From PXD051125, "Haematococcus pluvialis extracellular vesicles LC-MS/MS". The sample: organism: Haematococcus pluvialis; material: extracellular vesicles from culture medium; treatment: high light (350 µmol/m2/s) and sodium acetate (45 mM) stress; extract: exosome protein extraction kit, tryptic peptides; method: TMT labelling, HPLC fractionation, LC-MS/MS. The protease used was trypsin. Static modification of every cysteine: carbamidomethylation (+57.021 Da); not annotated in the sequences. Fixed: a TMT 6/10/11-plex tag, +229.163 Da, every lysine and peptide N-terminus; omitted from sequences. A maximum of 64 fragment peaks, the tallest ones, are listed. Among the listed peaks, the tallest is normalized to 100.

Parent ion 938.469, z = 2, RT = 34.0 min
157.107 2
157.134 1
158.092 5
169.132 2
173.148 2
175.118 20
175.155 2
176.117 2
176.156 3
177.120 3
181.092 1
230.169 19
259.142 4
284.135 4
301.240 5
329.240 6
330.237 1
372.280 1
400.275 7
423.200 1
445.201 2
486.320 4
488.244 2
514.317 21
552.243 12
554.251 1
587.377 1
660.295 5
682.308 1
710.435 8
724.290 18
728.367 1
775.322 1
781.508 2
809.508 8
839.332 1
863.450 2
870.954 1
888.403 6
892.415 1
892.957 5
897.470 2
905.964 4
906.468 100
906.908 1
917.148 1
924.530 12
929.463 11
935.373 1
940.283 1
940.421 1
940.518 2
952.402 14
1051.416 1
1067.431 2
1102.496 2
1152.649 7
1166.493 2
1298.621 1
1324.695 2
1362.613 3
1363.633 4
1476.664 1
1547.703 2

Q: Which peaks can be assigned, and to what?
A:
mz,ion
175.118,y1
423.200,y3
552.243,y4
724.290,y6
839.332,y7
952.402,y8
1067.431,y9
1166.493,y10
1362.613,y12
1476.664,y13
1547.703,y14
329.240,b1
400.275,b2
514.317,b3
710.435,b5
809.508,b6
924.530,b7
1152.649,b9
1324.695,b11
157.107,y1-H2O
158.092,y1-NH3
259.142,y2-NH3
488.244,y4-CH4SO
660.295,y6-CH4SO
775.322,y7-CH4SO
888.403,y8-CH4SO
935.373,y8-NH3
1102.496,y10-CH4SO
1298.621,y12-CH4SO
301.240,a1
372.280,a2
486.320,a3
781.508,a6
906.468,precursor-CH4SO^2+
929.463,precursor-H2O^2+
230.169,cleaved tag

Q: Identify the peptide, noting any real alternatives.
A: VANPVVDLDGDEM[Oxidation]TR [0.99]

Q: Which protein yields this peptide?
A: Isocitrate dehydrogenase [NADP] (HaLaN_26619, A0A6A0A6L7, Haematococcus lacustris), residues 9 to 23 (not unique: other genes encoding it, 1).

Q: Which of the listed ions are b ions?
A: b1, b2, b3, b5, b6, b7, b9 and b11.

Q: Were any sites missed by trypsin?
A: No.

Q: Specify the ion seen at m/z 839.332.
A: The m/z 839.332 peak is y7, meaning the last 7 residues (DGDEMTR), charge 1+.